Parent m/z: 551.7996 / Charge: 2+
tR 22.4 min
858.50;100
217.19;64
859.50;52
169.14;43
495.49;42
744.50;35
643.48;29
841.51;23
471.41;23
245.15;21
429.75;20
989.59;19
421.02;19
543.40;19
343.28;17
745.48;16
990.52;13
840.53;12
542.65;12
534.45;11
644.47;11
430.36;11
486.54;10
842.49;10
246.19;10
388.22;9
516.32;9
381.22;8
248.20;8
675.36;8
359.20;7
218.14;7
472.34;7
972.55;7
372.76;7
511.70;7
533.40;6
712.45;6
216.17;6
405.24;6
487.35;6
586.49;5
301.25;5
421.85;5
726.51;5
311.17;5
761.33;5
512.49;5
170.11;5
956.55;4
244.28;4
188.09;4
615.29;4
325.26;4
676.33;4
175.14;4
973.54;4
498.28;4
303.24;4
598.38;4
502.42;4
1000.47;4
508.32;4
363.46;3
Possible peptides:
1. LMNTGDKPVK, probability 99%
Theoretical neutral mass: 1101.5852 Da; Matched intensity: 66%; Bond coverage: 9 of 9; Specificity: one end was not made by the enzyme; Order not fixed by the main ion series: none
Fragment assignments:
| m/z | ion |
|---|---|
| 217.19 | a(2) |
| 245.15 | b(2) |
| 246.19 | y(2) |
| 325.26 | y(3)-H2O |
| 343.28 | y(3) |
| 359.20 | b(3) |
| 372.76 | y(7)++ |
| 471.41 | y(4) |
| 472.34 | y(4) isotope |
| 486.54 | y(9)-H2O++ |
| 495.49 | y(9)++ |
| 586.49 | y(5) |
| 615.29 | b(6)-NH3 |
| 643.48 | y(6) |
| 644.47 | y(6) isotope |
| 726.51 | y(7)-H2O |
| 744.50 | y(7) |
| 745.48 | y(7) isotope |
| 840.53 | y(8)-H2O or b(8)-NH3 |
| 841.51 | y(8)-NH3 |
| 842.49 | y(8)-NH3 isotope |
| 858.50 | y(8) |
| 859.50 | y(8) isotope |
| 956.55 | b(9) |
| 972.55 | y(9)-NH3 |
| 973.54 | y(9)-NH3 isotope |
| 989.59 | y(9) |
| 990.52 | y(9) isotope |

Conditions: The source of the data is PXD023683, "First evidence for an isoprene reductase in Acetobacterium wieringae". Experimental condition: organism: enrichment culture (Acetobacterium wieringae and Comamonas sp.); material: cells; medium: H2/bicarbonate minimal medium; treatment: isoprene; time: 10 days. The digesting enzyme was trypsin. Mass spectrometer Orbitrap Fusion Lumos, fragmentation HCD. Expect fragment mass errors of up to 0.5 m/z.